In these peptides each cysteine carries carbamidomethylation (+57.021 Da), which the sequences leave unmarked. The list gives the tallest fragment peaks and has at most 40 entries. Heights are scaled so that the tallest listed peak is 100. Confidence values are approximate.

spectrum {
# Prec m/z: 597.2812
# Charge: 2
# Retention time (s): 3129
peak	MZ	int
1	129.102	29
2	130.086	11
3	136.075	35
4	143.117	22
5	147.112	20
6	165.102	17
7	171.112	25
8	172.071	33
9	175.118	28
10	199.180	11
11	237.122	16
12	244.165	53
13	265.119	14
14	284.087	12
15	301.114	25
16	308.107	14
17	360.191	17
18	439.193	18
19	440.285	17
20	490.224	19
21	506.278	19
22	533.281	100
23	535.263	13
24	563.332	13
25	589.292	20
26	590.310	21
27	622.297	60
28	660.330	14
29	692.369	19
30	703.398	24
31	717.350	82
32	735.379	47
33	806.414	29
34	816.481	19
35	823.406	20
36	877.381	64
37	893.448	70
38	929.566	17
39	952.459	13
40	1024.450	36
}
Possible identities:
1. NGESALSCLSR, probability 99%
Elemental formula: C46H80N16O19S
Calculated mass: 1192.5506 Da
Error: -2.3 ppm
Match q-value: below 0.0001
Protein match: ATP-dependent RNA helicase (Ddx24, A0A8C2LMX8)
Residues: 856-866
Organism: Cricetulus griseus
Observed mass: 1192.548 Da
Matched peaks:
  172.07 b2
  175.12 y1
  284.09 b3-17
  301.11 b3
  535.26 y4
  622.30 y5
  735.38 y6
  806.41 y7
  893.45 y8
Probably co-isolated: VAFCGAVEEGR (2+, m/z 597.78): b2 171.11, y4 490.22, y5 589.29, y6 660.33, y7 717.35, y8 877.38, y9 1024.45

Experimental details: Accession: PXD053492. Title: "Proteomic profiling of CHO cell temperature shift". Sample from Cricetulus griseus. Experimental condition: strain: CHO-K1 (monoclonal antibody producing); material: cells; medium: SFM-II; treatment: 37 °C (no shift). Digestion was done with trypsin. Instrument = Orbitrap Eclipse; fragmentation = HCD.